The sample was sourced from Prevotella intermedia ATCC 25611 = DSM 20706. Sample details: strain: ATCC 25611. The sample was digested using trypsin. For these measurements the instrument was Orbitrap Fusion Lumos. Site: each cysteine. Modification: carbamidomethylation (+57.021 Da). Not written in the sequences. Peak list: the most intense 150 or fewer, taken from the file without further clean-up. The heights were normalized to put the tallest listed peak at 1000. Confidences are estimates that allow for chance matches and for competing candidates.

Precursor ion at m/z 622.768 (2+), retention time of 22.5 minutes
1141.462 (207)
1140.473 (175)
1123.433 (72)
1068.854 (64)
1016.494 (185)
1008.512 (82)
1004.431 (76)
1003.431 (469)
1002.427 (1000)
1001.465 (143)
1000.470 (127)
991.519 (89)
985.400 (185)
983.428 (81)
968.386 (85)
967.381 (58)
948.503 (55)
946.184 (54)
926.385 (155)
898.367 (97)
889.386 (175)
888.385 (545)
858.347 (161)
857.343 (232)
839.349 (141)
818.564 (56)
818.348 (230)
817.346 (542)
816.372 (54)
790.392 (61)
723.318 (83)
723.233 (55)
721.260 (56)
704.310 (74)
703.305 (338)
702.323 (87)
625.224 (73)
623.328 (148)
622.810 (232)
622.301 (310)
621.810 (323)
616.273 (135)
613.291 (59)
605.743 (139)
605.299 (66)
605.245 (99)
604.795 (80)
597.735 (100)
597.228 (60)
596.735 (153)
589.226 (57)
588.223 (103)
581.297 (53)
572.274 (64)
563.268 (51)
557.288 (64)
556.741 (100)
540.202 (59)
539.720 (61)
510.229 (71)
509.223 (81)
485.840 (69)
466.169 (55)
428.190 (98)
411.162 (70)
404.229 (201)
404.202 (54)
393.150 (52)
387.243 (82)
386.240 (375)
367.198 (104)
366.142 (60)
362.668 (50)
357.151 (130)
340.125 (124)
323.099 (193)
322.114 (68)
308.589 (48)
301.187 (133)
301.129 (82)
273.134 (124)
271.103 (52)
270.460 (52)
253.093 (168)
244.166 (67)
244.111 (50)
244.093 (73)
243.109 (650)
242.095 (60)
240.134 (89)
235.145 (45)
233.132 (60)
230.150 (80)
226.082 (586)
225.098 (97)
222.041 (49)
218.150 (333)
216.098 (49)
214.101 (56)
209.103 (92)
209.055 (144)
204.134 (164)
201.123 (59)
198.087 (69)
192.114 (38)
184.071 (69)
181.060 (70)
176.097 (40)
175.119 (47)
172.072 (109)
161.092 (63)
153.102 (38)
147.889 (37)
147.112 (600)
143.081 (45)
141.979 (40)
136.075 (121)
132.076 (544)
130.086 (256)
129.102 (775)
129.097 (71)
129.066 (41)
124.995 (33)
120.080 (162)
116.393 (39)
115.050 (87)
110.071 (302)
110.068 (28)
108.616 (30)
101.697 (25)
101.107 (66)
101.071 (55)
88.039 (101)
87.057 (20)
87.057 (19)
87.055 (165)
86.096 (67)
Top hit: NQNANSN[Ammonia-loss]DWAK, probability 70%
Neutral mass: 1243.521 Da
Ion assignments: 147.112: y1, 218.150: y2, 404.229: y3, 616.273: y5, 703.305: y6, 817.346: y7, 888.385: y8, 1002.427: y9, 243.109: b2, 357.151: b3, 428.190: b4, 129.102: y1-H2O, 130.086: y1-NH3, 201.123: y2-NH3, 985.400: y9-NH3, 556.741: y10-H2O++, 225.098: b2-H2O, 226.082: b2-NH3, 340.125: b3-NH3, 411.162: b4-NH3, 87.055: a1, 88.039: D immonium, 101.071: Q immonium, 101.107: K immonium, 244.111: b2 13C, 704.310: y6 13C, 818.348: y7 13C, 889.386: y8 13C, 1003.431: y9 13C, 1004.431: y9 13C2